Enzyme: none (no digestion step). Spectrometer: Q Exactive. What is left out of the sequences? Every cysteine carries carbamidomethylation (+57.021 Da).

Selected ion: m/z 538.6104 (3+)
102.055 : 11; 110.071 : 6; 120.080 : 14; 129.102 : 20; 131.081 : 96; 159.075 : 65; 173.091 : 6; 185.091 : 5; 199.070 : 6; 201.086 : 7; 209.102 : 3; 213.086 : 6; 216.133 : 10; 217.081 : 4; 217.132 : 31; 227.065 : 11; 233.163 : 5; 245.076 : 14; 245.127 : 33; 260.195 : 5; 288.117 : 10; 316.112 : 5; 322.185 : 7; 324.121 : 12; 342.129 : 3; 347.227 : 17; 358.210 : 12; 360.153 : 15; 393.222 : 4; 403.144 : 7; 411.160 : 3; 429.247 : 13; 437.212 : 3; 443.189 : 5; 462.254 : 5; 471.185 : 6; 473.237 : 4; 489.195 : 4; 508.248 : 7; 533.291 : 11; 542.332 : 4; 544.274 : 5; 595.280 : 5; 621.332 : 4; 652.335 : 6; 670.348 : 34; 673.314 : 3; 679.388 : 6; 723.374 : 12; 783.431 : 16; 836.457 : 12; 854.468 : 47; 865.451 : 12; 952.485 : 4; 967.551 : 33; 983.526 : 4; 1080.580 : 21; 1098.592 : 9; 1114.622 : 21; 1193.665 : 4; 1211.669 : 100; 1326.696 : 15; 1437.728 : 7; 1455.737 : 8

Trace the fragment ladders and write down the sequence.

Precursor (3+) at m/z 538.6104: neutral mass 1612.809 Da.

y series from the C-terminal end, starting value H2O + H+ (19.018):
y2 260.195: +241.177 = a gap, perhaps K + L/I
y3 347.227: +87.032 = S
y4 462.254: +115.027 = D
y5 533.291: +71.037 = A
y6 670.348: +137.057 = H
y7 783.431: +113.083 = L/I
y8 854.468: +71.037 = A
y9 967.551: +113.083 = L/I
y10 1114.622: +147.071 = F
y11 1211.669: +97.047 = P
y12 1326.696: +115.027 = D
y13 1455.737: +129.041 = E
How far from the last y ion to MH+? 158.08 = a gap, perhaps A + S, or G + T

Take a proton (1.007) as the start and read the b series from the N-terminus:
b2 159.075: +158.068 = a gap, perhaps A + S, or G + T
b3 288.117: +129.042 = E
b4 403.144: +115.027 = D

That gives (158.068 Da)EDPFLALHADS(241.177 Da); these steps do not settle the rest. L is written for L/I.

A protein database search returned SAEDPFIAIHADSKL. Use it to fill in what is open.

Gap 158.068 -> SA (158.069)
Gap 241.177 -> KL (241.179)
Total: 1612.810 Da calculated, 1612.809 Da from the precursor.

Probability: 0.99
Fragment matches:
- y(11), 1211.669
- a(2), 131.081
- b(2), 159.075
- y(8), 854.468
- y(6), 670.348
- int PF, 245.127
- y(9), 967.551
- int PF-CO, 217.132
- y(10), 1114.622
- y(3), 347.227
- y(7), 783.431
- int DPF, 360.153
- y(12), 1326.696
- immonium F, 120.080
- int ED, 245.076
- int PFIA, 429.247
- y(8)-H2O, 836.457
- int PFI, 358.210
- y(5), 533.291
- immonium E, 102.055
- int ED-H2O, 227.065
- int SK, 216.133
- b(3), 288.117
- y(13), 1455.737
- y(13)-H2O, 1437.728
- int AIH, 322.185
- int AE, 201.086
- b(4), 403.144
- y(6)-H2O, 652.335
- int PFIAIH, 679.388
- int DP, 213.086
- int AE-CO, 173.091
- immonium H, 110.071
- int DP-CO, 185.091
- y(2), 260.195
- int AED, 316.112
- y(4), 462.254
- int AIHA, 393.222
- y(11)-H2O, 1193.665
- int EDPF, 489.195
- int PFIAI, 542.332
- int ED-CO, 217.081
- int DPFI, 473.237
- int HA, 209.102
- int EDP, 342.129
- int HADS, 411.160
- int IHAD, 437.212